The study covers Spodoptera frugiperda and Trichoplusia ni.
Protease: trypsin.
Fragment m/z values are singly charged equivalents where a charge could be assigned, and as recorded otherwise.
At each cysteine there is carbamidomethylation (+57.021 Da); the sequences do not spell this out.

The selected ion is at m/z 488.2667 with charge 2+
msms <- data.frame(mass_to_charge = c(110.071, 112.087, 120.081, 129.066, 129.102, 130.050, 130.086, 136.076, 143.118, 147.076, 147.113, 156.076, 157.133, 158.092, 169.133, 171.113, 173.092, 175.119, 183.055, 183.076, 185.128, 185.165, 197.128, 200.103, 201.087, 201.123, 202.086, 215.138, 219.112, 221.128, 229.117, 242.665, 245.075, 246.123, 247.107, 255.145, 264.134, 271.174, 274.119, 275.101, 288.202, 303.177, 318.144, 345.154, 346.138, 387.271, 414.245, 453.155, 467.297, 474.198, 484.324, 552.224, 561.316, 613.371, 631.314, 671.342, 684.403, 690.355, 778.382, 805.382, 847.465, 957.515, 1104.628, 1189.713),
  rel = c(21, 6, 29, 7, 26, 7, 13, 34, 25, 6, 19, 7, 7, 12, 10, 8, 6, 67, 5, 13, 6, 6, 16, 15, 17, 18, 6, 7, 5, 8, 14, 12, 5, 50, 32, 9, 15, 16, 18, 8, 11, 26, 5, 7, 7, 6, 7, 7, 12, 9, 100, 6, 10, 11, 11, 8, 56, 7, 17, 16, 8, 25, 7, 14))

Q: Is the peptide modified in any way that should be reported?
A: No modification to report.

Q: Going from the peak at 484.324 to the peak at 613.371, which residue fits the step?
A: The distance between the peaks is 129.047, which fits the residue mass of glutamate (E), 129.043.

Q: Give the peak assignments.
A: 175.12 is y1, 288.20 is y2, 387.27 is y3, 484.32 is y4, 242.67 is y4 2+, 613.37 is y5, 684.40 is y6, 847.47 is y7, 158.09 is y1-NH3, 271.17 is y2-NH3, 467.30 is y4-NH3, 274.12 is b2-H2O, 275.10 is b2-NH3, 345.15 is b3-H2O, 346.14 is b3-NH3, 474.20 is b4-H2O, 264.13 is a2, 169.13 is internal PV-CO, 173.09 is internal AE-CO, 183.08 is internal AE-H2O, 197.13 is internal PV, 201.09 is internal AE, 112.09 is imm(R-NH3), 136.08 is imm(Y)

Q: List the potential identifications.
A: QYAEPVLR, probability 99%

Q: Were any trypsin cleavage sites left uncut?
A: Missed sites: 0.

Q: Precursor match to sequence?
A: Theoretical m/z 488.2665; mass error +0.3 ppm.